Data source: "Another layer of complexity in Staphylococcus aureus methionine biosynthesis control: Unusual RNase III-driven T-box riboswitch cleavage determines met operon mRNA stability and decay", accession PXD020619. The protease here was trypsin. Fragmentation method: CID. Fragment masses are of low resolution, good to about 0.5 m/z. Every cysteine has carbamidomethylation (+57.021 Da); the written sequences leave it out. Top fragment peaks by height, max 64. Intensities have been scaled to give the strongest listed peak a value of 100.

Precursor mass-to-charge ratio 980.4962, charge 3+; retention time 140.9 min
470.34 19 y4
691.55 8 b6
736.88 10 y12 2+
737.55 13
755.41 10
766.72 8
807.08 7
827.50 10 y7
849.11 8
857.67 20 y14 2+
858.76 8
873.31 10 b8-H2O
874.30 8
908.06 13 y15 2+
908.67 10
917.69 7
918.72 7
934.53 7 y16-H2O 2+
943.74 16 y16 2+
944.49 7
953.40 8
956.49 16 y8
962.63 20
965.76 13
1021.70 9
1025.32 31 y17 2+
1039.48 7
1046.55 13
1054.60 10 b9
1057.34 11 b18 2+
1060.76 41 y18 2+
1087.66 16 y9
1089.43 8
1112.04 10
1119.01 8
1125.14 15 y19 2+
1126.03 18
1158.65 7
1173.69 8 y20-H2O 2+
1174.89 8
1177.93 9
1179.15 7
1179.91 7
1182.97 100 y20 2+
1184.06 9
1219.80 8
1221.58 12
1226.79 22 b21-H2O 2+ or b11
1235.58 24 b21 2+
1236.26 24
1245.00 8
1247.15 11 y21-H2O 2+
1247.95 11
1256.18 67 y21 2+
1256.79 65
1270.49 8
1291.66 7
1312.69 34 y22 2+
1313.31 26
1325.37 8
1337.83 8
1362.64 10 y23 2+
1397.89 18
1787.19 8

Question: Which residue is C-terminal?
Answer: Lysine, symbol K.

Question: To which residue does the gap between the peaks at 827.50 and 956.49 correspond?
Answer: The match is glutamate (E): gap 128.99, residue mass 129.04.

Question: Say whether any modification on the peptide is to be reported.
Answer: No, nothing to report.

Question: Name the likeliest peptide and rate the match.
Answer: TDVLFDEAYATQIKQEMEDELPIIK - 99%

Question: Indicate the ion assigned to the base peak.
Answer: The ion at m/z 1182.97 is y20 2+, corresponding to the last 20 residues (DEAYATQIKQEMEDELPIIK), charge 2+.

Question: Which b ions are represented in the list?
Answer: b6, b9, b18 and b21.

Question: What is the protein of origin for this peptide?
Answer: CDP-glycerol glycerophosphotransferase family protein (NWMN_0187, A0A0H3KA93), residues 364 to 388; number of other genes with the same peptide: 1.